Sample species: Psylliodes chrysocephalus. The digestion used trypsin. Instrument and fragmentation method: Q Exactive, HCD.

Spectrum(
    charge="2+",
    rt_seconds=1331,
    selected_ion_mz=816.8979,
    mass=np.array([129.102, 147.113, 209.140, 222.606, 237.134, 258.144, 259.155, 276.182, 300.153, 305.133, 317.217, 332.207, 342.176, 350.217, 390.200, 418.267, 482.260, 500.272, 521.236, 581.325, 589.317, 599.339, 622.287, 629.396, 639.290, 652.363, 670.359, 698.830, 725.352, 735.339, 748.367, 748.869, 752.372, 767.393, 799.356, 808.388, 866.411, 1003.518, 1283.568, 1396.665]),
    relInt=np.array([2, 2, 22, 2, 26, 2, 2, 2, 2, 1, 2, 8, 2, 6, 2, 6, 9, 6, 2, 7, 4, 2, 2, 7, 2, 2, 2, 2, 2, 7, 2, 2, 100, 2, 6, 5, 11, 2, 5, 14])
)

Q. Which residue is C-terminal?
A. It is lysine (K).

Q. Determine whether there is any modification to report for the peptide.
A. Yes, this peptide carries carbamidomethylation on C4.

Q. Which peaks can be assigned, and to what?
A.
147.113 → y1 +K
390.200 → y3 +NE
521.236 → y4 +M
622.287 → y5 +T
866.411 → y7 +PF
1283.568 → y10 +C[Carbamidomethyl]EK
1396.665 → y11 +L
698.830 → y11++
748.367 → y12++ +V
237.134 → b2 +HV
350.217 → b3 +L
639.290 → b5 +C[Carbamidomethyl]E
767.393 → b6 +K
129.102 → y1-H2O
258.144 → y2-H2O
332.207 → b3-H2O
735.339 → b12-NH3++
209.140 → a2
808.388 → precursor-NH3++
748.869 → y12++ M+1

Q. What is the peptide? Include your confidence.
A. HVLC[Carbamidomethyl]EKPFTMNEK, probability 99%

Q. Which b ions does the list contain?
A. b2, b3, b5 and b6.

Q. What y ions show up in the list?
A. y1, y3, y4, y5, y7, y10, y11 and y12.

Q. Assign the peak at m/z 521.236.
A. m/z: 521.236 | Ion: y4 | Description: the last 4 residues (MNEK), charge 1+

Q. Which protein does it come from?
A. Trans-1,2-dihydrobenzene-1,2-diol dehydrogenase (PSYICH_LOCUS4886, A0A9P0CIA7), residues 92 to 104.